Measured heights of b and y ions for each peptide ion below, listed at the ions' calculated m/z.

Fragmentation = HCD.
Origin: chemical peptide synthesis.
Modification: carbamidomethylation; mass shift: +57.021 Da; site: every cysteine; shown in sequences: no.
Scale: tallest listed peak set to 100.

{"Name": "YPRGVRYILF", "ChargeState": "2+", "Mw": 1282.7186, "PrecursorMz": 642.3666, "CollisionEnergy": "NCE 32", "data": [[166.086,63,"y1"],[261.123,9,"b2"],[279.170,56,"y2"],[365.211,67,"b6²⁺"],[417.224,28,"b3"],[446.743,29,"b7²⁺"],[503.285,54,"b8²⁺"],[512.309,64,"y8²⁺"],[559.827,100,"b9²⁺"],[560.835,59,"y9²⁺"],[573.314,6,"b5"],[711.419,9,"y5"],[729.415,6,"b6"],[810.487,6,"y6"],[867.509,95,"y7"],[1023.610,9,"y8"]]}

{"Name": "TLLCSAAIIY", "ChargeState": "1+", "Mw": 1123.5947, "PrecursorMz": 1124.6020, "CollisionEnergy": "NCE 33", "data": [[215.139,84,"b2"],[295.165,8,"y2"],[328.223,61,"b3"],[488.254,28,"b4"],[575.286,9,"b5"],[646.323,45,"b6"],[717.360,100,"b7"],[830.444,20,"b8"]]}

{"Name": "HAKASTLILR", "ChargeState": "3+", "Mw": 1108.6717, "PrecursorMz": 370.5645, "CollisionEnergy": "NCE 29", "data": [[175.119,37,"y1"],[204.621,7,"b4²⁺"],[209.103,25,"b2"],[248.137,2,"b5²⁺"],[257.689,3,"y4²⁺"],[288.203,50,"y2"],[337.198,11,"b3"],[355.203,1,"b7²⁺"],[401.287,100,"y3"],[408.235,6,"b4"],[495.267,4,"b5"],[514.371,55,"y4"],[596.315,4,"b6"],[615.419,11,"y5"],[702.451,5,"y6"],[709.399,4,"b7"],[773.488,7,"y7"]]}

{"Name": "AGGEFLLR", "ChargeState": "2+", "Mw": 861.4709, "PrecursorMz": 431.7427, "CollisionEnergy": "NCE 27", "data": [[129.066,31,"b2"],[175.119,19,"y1"],[186.087,17,"b3"],[274.681,5,"y4²⁺"],[288.203,25,"y2"],[315.130,9,"b4"],[396.224,2,"y7²⁺"],[401.287,37,"y3"],[462.198,3,"b5"],[548.355,100,"y4"],[575.282,1,"b6"],[677.398,17,"y5"],[734.420,60,"y6"],[791.441,68,"y7"]]}

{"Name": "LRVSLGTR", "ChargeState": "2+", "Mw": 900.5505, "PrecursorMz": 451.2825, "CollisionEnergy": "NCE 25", "data": [[175.119,46,"y1"],[270.192,24,"b2"],[333.188,11,"y3"],[369.261,4,"b3"],[394.741,16,"y7²⁺"],[446.272,6,"y4"],[456.293,4,"b4"],[533.304,32,"y5"],[569.377,24,"b5"],[626.398,21,"b6"],[632.373,100,"y6"],[727.446,51,"b7"]]}

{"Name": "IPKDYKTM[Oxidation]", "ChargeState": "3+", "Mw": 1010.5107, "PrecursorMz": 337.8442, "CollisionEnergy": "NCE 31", "data": [[166.053,26,"y1"],[267.101,50,"y2"],[395.196,43,"y3"],[401.194,45,"y6²⁺"],[449.721,77,"y7²⁺"],[558.259,44,"y4"],[673.286,100,"y5"],[801.381,59,"y6"]]}

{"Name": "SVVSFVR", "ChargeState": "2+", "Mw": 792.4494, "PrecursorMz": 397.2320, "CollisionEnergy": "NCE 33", "data": [[175.119,40,"y1"],[187.108,46,"b2"],[274.187,4,"y2"],[421.256,11,"y3"],[508.288,47,"y4"],[607.356,100,"y5"]]}

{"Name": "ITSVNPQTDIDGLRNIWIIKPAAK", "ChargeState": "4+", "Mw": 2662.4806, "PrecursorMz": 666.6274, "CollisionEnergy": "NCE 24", "data": [[147.113,4,"y1"],[215.139,28,"b2"],[302.171,2,"b3"],[386.240,5,"y4"],[401.239,2,"b4"],[493.977,4,"y13³⁺"],[515.282,10,"b5"],[570.014,2,"y15³⁺"],[627.419,4,"y6"],[684.725,2,"y18³⁺"],[717.076,100,"y19³⁺"],[740.503,6,"y7"],[755.090,52,"y20³⁺"],[788.113,5,"y21³⁺"],[792.441,2,"b21³⁺"],[797.975,6,"y14²⁺"],[817.124,34,"y22³⁺"],[839.799,2,"b23³⁺"],[841.441,1,"b8"],[850.806,11,"y23³⁺"],[854.517,6,"y15²⁺"],[869.460,4,"b16²⁺"],[912.031,4,"y16²⁺"],[926.582,2,"y8"],[962.554,10,"y17²⁺"],[1026.584,1,"y18²⁺"],[1075.110,18,"y19²⁺"],[1132.131,4,"y20²⁺"]]}